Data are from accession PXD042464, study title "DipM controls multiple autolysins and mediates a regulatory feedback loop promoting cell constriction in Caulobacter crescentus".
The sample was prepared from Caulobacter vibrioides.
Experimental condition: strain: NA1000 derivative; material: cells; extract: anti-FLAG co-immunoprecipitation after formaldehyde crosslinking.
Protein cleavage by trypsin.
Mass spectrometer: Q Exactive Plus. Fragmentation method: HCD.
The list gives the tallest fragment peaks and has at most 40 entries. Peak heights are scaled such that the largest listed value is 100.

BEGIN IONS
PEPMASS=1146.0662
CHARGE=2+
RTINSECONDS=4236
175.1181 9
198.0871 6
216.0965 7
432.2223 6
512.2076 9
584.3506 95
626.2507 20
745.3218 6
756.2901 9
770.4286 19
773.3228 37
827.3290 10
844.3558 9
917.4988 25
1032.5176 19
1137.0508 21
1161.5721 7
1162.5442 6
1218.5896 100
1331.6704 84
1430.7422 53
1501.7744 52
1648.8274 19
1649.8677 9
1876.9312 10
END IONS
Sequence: QASQNNFAVIGEDFWPQALR (99%)
Mods: none; Calculated monoisotopic mass: 2290.1131 Da; Precursor mass error: +2.1 ppm; Matched intensity: 94%; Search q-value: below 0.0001; Species: Caulobacter vibrioides; Observed mass: 2290.118 Da
Peak identities: 1218.5896 is y10 | 584.3506 is y5 | 1331.6704 is y11 | 1430.7422 is y12 | 1501.7744 is y13 | 773.3228 is b7-NH3 | 917.4988 is y7 | 1137.0508 is precursor-H2O++ | 626.2507 is b6-NH3 | 1032.5176 is y8 | 770.4286 is y6 | 1648.8274 is y14 | 1876.9312 is y16 | 844.3558 is b8-NH3 | 175.1181 is y1 | 512.2076 is b5-NH3 | 1161.5721 is y9 | 216.0965 is int. SQ | 432.2223 is int. NFAV | 198.0871 is int. SQ-H2O